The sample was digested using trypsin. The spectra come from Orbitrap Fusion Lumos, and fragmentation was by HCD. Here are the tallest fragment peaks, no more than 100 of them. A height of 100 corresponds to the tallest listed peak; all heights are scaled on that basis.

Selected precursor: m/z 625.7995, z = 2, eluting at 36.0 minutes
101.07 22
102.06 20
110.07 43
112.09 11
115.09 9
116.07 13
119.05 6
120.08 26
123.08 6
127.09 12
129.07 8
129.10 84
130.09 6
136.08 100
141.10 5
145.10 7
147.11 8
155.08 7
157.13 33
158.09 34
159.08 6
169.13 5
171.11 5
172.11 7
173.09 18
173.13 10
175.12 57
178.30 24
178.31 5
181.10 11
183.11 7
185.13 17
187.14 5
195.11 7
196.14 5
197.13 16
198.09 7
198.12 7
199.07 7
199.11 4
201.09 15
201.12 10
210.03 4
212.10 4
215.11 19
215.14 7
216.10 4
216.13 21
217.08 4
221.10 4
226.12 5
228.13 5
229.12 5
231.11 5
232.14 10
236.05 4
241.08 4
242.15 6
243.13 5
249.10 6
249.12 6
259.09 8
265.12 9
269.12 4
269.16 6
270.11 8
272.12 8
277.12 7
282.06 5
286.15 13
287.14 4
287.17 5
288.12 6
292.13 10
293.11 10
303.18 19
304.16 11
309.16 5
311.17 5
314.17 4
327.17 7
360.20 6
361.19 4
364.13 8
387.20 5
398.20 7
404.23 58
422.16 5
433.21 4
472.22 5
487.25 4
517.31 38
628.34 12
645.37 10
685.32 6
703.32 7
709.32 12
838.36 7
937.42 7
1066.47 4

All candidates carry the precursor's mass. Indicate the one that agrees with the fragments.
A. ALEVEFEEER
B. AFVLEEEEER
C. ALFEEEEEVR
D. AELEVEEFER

A
b and y ion matches: 9 for A, 3 for B, 3 for C and 6 for D.

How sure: 99%
Fragment ions: 175.12 (y1), 158.09 (y1-NH3), 157.13 (a2), 120.08 (immonium F), 102.06 (immonium E), 185.13 (b2), 286.15 (y2-H2O), 709.32 (y5), 112.09 (immonium R-NH3), 304.16 (y2), 838.36 (y6), 937.42 (y7), 314.17 (b3), 433.21 (y3), 1066.47 (y8), 287.14 (y2-NH3)
Looks chimeric with: SKAEAESLYQSKYEELQITAGR, 4+, precursor 626.07. Ions: 216.13 (b2), 232.14 (y2), 287.17 (b3), 303.18 (y3), 404.23 (y4), 487.25 (b5), 517.31 (y5), 645.37 (y6), 703.32 (b7)